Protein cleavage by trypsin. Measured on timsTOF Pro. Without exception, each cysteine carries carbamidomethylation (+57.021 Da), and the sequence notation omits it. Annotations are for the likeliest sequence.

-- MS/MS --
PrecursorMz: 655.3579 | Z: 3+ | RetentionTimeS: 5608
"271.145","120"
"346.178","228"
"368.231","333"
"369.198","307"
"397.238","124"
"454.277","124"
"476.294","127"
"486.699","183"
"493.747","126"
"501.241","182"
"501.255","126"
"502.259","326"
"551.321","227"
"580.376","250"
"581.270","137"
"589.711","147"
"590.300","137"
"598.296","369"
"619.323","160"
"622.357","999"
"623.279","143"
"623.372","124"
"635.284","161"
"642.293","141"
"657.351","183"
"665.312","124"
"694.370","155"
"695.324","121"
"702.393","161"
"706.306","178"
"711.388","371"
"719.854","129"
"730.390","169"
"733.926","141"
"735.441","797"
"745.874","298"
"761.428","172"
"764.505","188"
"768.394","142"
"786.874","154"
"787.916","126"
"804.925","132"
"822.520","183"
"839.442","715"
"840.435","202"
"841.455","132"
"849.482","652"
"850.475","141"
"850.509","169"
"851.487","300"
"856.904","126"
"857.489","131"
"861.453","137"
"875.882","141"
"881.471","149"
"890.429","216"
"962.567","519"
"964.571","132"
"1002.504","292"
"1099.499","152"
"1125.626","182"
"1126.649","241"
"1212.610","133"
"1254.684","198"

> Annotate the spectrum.
b3-NH3	369.198
b4	501.241
y4	551.321
b5-NH3	581.270
b5	598.296
y5	622.357
b6	711.388
y6	735.441
b7	839.442
y7	849.482
y8	962.567
b8	1002.504
y9	1125.626
b10-NH3	1212.610

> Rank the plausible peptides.
AKWDPLQYLNLAQYLK
Probability: 99%
Close rivals: none in contention

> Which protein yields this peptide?
Uncharacterized protein (XAT740_LOCUS45400, A0A815ZB73, Adineta ricciae), residues 23 to 38 (not unique: other genes encoding it, 8).

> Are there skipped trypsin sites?
It contains 1, located after K2.

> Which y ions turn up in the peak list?
y4, y5, y6, y7, y8 and y9.

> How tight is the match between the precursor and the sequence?
Expected m/z 655.3595; deviation -2.5 ppm.